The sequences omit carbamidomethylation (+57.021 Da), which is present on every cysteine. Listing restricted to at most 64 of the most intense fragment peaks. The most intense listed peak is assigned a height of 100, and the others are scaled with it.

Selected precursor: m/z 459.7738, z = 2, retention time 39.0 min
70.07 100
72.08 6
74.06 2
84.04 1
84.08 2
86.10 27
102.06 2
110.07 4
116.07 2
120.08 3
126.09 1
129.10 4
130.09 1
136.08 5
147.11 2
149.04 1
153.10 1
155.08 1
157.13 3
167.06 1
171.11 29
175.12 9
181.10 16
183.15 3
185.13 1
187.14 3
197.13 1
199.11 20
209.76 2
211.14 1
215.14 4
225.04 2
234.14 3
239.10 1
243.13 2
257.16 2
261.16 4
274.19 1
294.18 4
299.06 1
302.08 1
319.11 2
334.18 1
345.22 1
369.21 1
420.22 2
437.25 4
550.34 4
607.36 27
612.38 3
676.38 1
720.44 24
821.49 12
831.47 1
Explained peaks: 70.07 imm P; 72.08 imm V; 74.06 imm T; 86.10 imm L/I; 136.08 imm Y; 171.11 a2; 175.12 y1; 181.10 b2-18; 187.14 int TL-28; 197.13 int TL-18; 199.11 b2; 215.14 int TL; 257.16 y2-17; 274.19 y2; 294.18 b3-18; 334.18 int GLY; 369.21 b4; 420.22 y3-17; 437.25 y3; 550.34 y4; 607.36 y5; 720.44 y6; 821.49 y7
Hits:
1. PTLGLYVR 99%
Mods: none | Molecular formula: C43H71N11O11 | Calculated mass: 917.5335 Da | Backbone bonds with an ion: 7 of 7 | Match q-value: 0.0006 | Organism: Cupriavidus necator | Measured neutral mass: 917.533 Da | Residues whose order the peaks leave open: none

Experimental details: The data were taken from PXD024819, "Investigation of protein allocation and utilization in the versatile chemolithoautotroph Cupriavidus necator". Origin (species): Cupriavidus necator H16. Recorded for this sample: strain: H16 (DSM 428); genome: GCA_000009285.2; material: whole cells; setting: chemostat steady state; medium: minimal medium, ammonium limitation (fructose carbon source); dilution rate: 0.20 per hour. Protease used: trypsin. How were the spectra acquired? On Q Exactive HF, using HCD.